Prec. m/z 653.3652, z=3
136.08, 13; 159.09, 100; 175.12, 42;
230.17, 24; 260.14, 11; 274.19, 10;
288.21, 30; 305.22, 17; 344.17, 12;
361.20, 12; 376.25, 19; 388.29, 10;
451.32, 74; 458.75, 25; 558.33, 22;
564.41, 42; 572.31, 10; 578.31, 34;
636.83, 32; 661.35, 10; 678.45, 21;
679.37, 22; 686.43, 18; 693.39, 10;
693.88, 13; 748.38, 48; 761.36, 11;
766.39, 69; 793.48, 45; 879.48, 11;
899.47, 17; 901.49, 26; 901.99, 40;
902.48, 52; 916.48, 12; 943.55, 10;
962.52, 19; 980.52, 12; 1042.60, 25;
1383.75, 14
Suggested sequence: [+304.2071]-RNPEDVQEIIVWR
Posterior probability: 99%
Runners-up: none close
PTMs: a TMTpro tag on the N-terminus
Elemental formula: C81[13C]7H141N23[15N]2O25
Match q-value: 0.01
Source protein: Ribosomal protein S6 kinase delta-1 (Rps6kc1, Q8BLK9)
Location: 40-52
Taxon: Mus musculus
Stretches of unproven order: R1-D5, I9-V11
Peak assignments: immonium W 159.09, y1 175.12, intact tag 305.22, y2-NH3 344.17, y2 361.20, b5++ 458.75, b2-NH3 558.33, b7++ 572.31, b8++ 636.83, y5 686.43, b5 916.48, y7 943.55, y8 1042.60

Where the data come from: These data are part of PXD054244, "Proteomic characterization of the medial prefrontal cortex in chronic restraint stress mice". Material from Mus musculus was analysed. Sample details: material: medial prefrontal cortex. The peptides result from digestion with trypsin. MS/MS acquired on Orbitrap Fusion Lumos.